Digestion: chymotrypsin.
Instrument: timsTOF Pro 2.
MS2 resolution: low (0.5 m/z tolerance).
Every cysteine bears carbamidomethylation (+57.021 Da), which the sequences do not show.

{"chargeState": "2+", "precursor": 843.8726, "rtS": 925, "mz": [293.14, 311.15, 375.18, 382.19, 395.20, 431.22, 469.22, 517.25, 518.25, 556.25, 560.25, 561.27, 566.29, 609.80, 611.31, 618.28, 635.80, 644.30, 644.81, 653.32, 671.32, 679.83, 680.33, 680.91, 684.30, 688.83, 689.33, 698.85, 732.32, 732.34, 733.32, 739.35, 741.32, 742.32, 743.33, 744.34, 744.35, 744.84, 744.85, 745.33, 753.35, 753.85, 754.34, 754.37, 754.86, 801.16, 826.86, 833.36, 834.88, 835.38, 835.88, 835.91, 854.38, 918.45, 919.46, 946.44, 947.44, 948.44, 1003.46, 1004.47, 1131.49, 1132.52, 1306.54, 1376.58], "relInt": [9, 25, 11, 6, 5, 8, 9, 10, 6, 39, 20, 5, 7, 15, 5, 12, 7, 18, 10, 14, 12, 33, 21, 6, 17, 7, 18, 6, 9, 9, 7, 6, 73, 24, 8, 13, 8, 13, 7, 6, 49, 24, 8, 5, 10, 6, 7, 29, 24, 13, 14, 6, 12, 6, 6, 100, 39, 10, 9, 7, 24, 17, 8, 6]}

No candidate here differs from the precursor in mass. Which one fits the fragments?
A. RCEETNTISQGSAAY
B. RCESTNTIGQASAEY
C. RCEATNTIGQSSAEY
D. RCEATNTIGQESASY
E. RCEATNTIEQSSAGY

C. Matched b and y ions per candidate: 3 for A, 8 for B, 20 for C, 13 for D and 9 for E.

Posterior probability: 0.99
Peak annotations:
y2-H2O	293.14
y2	311.15
y3	382.19
y4	469.22
b4	517.25
y5	556.25
b10²⁺	566.29
b11²⁺	609.80
b5	618.28
b12²⁺	653.32
b13-H2O²⁺	679.83
y6	684.30
b13²⁺	688.83
b6	732.32
y7	741.32
y7+i	742.32
b14²⁺	753.35
b7	833.36
parent-H2O²⁺	834.88
y8	854.38
a8	918.45
b8	946.44
b8+i	947.44
b9	1003.46
b9+i	1004.47
b10	1131.49
b10+i	1132.52
b13	1376.58